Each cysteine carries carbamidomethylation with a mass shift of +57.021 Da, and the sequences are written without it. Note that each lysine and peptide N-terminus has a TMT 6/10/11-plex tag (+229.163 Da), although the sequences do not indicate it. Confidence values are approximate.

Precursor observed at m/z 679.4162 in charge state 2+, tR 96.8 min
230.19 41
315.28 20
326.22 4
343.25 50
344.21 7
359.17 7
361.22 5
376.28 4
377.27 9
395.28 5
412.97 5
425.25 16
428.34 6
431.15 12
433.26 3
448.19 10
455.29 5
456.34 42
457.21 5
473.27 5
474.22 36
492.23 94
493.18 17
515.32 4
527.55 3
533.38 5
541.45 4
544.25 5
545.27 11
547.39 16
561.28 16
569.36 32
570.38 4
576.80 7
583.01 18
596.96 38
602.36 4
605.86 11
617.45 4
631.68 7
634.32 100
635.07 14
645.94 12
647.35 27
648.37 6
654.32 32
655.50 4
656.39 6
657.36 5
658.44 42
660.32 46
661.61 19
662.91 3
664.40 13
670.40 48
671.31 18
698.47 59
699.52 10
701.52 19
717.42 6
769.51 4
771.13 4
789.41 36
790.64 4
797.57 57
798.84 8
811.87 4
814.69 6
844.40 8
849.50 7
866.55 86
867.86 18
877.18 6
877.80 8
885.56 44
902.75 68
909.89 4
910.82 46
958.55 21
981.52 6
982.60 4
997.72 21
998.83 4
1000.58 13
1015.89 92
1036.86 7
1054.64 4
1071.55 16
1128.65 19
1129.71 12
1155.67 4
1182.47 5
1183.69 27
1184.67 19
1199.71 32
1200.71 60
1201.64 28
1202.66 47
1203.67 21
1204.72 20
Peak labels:
361.22: y3
448.19: y4
561.28: y5
660.32: y6
789.41: y7
395.28: y7^2+
343.25: b1
456.34: b2
569.36: b3
698.47: b4
797.57: b5
997.72: b7
1054.64: b8
1183.69: b9
431.15: y4-NH3
544.25: y5-NH3
315.28: a1
428.34: a2
541.45: a3
769.51: a5
670.40: precursor-H2O^2+
457.21: b2 iso1
570.38: b3 iso1
699.52: b4 iso1
998.83: b7 iso1
1184.67: b9 iso1
Proposed peptide: LLLEVISGER
Probability correct: 99%
Modifications: only the fixed ones; Formula: C58[13C]4H109N14[15N]O18; Calculated monoisotopic mass: 1356.8180 Da; Explained intensity: 28%; Bond coverage: 9 of 9; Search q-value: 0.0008; Measured neutral mass: 1356.818 Da; Cleavage: one end was not made by the enzyme; Order not fixed by the main ion series: none

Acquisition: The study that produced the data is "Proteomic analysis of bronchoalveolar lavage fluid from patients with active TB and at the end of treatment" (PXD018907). This one is from Homo sapiens. Conditions of this sample: material: bronchoalveolar lavage fluid supernatant; mixed groups: active TB pretreatment and end of treatment in one TMT set; extract: albumin and IgG depleted, C18 StageTip fractionated peptides; fraction: fraction 8. Protease used: trypsin. Acquisition: CID on Orbitrap Fusion Lumos. The fragment scans are low resolution (about ±0.5 m/z).